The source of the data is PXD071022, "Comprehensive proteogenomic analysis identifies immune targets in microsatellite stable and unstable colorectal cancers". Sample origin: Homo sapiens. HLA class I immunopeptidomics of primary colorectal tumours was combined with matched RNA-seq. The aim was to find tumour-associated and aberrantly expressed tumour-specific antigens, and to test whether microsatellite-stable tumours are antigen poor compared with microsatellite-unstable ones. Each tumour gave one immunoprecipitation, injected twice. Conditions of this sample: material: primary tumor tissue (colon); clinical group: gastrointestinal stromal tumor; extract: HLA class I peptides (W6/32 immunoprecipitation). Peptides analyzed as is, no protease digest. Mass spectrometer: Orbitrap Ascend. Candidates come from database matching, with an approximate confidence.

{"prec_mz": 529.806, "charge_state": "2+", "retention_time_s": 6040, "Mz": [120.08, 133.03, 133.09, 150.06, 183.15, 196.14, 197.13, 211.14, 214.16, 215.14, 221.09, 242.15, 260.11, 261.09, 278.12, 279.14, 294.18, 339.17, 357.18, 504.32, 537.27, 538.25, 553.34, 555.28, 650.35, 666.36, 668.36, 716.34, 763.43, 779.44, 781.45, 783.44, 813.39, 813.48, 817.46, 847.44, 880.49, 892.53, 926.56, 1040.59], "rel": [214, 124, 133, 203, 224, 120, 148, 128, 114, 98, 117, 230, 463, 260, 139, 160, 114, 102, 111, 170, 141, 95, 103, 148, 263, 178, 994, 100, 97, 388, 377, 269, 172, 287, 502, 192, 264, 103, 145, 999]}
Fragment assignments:
150.06	y1 +M
817.46	y7
242.15	b2 +QL
357.18	b3 +D
339.17	b3-H2O
666.36	b6-NH3
779.44	b7-NH3
892.53	b8-NH3
214.16	a2
Top hit: QLDAVRLLM [0.90]
PTMs: none
Molecular formula: C46H83N13O13S
Calculated monoisotopic mass: 1057.5954 Da
Share of listed intensity explained: 21%
Bonds covered: 3 of 8
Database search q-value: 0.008